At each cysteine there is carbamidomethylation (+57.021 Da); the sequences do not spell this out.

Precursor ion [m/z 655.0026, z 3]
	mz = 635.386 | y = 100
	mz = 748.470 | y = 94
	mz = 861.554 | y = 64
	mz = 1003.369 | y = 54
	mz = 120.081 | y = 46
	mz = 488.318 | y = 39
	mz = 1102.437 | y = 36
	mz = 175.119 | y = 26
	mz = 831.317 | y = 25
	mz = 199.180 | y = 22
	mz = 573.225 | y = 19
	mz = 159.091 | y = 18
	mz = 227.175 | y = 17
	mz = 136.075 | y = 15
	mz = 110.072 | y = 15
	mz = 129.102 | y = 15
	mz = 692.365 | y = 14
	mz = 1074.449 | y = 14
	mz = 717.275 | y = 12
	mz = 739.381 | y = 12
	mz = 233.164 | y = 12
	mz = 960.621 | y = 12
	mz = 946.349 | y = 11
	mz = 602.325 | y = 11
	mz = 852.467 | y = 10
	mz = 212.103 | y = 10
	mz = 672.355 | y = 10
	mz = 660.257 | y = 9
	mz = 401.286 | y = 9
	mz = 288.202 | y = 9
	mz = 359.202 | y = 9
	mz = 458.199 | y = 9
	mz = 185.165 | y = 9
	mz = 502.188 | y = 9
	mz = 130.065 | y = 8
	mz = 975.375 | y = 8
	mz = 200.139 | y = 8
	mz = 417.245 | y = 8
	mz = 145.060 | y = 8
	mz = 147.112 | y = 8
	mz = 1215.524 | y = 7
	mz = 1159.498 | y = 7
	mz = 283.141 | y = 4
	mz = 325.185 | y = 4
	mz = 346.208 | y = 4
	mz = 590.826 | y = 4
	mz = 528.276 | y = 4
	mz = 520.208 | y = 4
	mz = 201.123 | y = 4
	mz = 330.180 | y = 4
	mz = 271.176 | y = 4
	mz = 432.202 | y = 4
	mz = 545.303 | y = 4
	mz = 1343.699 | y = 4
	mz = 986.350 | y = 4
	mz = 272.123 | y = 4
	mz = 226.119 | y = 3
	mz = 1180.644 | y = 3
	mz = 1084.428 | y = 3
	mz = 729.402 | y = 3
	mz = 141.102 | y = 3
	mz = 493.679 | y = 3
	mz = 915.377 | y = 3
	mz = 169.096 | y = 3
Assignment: ARDDDSGNN[+0.9840]GVILFSILR
Estimated probability: 98%
Precursor error: +2.7 ppm
Share of listed intensity explained: 72%
Cleavages seen: 14 of 17
Neutral mass: 1961.986 Da
Matched peaks:
120.081 immonium F
145.060 internal SG
175.119 y1
199.180 internal IL-28
201.123 internal SI
227.175 internal IL
271.176 y2-17
272.123 internal N[+0.9840]GV
288.202 y2
401.286 y3
458.199 b4
488.318 y4
493.679 b10-17^2
502.188 b10^2
573.225 b5
635.386 y5
660.257 b6
717.275 b7
748.470 y6
831.317 b8
861.554 y7
946.349 b9
960.621 y8
975.375 a10
986.350 b10-17
1003.369 b10
1074.449 a11
1084.428 b11-18
1102.437 b11
1215.524 b12

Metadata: Sample organism: Homo sapiens. Sample conditions: material: urine; clinical group: healthy; extract: protein fraction (ultrafiltration retentate, digested); fraction: fraction 6; method: LC-MS/MS, Q Exactive. Fragmented using HCD.